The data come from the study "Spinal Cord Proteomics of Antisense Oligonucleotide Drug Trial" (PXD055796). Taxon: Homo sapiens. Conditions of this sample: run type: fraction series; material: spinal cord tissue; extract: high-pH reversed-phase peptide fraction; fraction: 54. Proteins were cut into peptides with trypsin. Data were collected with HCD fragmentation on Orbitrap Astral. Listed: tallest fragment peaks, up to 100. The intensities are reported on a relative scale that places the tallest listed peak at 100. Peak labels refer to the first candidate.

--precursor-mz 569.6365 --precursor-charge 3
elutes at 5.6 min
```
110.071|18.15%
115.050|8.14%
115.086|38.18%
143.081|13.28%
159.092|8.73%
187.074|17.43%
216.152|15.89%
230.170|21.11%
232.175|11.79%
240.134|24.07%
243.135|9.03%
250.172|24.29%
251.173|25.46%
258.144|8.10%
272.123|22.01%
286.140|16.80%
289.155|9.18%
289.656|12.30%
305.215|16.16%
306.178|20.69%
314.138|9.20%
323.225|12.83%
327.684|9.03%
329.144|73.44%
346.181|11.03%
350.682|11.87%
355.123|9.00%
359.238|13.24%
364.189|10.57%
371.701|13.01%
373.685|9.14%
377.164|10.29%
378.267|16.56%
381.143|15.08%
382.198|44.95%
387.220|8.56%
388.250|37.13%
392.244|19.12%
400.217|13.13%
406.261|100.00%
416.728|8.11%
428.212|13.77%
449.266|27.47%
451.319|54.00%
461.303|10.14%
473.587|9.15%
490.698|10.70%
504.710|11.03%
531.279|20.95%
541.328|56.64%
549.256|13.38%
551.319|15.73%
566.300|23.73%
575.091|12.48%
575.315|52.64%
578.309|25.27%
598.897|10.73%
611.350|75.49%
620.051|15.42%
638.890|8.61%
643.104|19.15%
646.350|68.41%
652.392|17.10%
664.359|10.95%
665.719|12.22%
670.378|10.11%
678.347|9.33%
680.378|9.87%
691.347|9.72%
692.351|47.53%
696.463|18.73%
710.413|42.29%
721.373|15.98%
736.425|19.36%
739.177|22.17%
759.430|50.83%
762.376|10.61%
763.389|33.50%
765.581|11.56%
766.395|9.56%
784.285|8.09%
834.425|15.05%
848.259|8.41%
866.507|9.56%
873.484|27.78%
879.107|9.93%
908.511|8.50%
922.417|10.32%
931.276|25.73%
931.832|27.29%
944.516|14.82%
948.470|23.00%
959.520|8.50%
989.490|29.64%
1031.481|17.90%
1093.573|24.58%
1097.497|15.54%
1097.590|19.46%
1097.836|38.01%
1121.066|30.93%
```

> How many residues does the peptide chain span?
It contains 14 residues.

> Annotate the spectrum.
646.35 = y(6) | 575.32 = y(5) | 759.43 = y(7) | 692.35 = b(4) | 763.39 = b(5) | 873.48 = y(8) | 449.27 = b(2) | 578.31 = b(3) | 948.47 = b(7) | 392.24 = b(1) | 305.22 = whole tag | 834.43 = b(6) | 944.52 = y(9) | 359.24 = y(3) | 664.36 = a(4)

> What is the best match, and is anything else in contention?
[TMTpro]-SGENAANIASELAR (99%)

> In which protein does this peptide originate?
Adhesion G protein-coupled receptor L1 (ADGRL1, O94910), residues 546 to 559.